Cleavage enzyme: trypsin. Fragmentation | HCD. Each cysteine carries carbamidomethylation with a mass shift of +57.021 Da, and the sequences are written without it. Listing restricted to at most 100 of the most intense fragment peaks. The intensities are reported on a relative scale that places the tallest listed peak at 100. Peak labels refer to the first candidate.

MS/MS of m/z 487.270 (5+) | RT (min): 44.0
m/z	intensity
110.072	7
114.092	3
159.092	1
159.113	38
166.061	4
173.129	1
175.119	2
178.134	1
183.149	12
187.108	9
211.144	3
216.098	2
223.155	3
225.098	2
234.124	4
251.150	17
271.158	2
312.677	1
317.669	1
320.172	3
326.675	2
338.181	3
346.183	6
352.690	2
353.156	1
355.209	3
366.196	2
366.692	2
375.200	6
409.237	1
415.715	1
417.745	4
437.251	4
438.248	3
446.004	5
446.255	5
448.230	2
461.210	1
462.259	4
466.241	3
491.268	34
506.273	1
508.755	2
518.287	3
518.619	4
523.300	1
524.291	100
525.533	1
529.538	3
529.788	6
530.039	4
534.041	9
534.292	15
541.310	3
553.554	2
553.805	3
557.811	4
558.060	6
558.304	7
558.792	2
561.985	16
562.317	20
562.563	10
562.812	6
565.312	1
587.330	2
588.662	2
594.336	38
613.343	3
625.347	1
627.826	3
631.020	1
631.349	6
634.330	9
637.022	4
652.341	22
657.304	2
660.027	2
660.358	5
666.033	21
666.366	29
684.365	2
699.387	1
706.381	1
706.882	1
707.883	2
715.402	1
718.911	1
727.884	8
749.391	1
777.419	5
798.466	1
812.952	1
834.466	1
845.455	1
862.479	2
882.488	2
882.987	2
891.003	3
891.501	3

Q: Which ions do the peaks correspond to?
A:
- immonium H, 110.072
- immonium W, 159.092
- a2, 159.113
- y1, 175.119
- internal-PI-CO, 183.149
- b2, 187.108
- internal-PI, 211.144
- internal-SQ, 216.098
- internal-LH-CO, 223.155
- internal-HS, 225.098
- internal-LH, 251.150
- b6-H2O^2+, 317.669
- internal-LHS-H2O, 320.172
- b6^2+, 326.675
- internal-LHS, 338.181
- y3, 346.183
- internal-HSQ, 353.156
- b7-H2O^2+, 366.196
- b7^2+, 375.200
- y8^2+, 415.715
- b4, 437.251
- y4, 461.210
- y12^3+, 462.259
- internal-LHSQ, 466.241
- y13^3+, 491.268
- b5-H2O, 506.273
- y9^2+, 508.755
- y15^3+, 561.985
- y15^3+ isotope, 562.317
- y16^3+, 594.336
- y11-NH3^2+, 627.826
- b6-H2O, 634.330
- y17^3+, 637.022
- b6, 652.341
- y6-NH3, 657.304
- y18^3+, 666.033
- y18^3+ isotope, 666.366
- y12-NH3^2+, 684.365
- y13-NH3^2+, 727.884
- b7, 749.391
- y14-NH3^2+, 777.419
- b8-NH3, 845.455
- b8, 862.479
- y16-NH3^2+, 882.488
- y16-NH3^2+ isotope, 882.987
- y16^2+, 891.003
- y16^2+ isotope, 891.501

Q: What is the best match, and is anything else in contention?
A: {"SVLHSQPIVSIRVWGVGRDNGR": "99%"}

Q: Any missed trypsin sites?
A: Uncut after R12 and R18; total 2.

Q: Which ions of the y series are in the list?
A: y1, y3, y4, y8, y9, y12, y13, y15, y16, y17 and y18.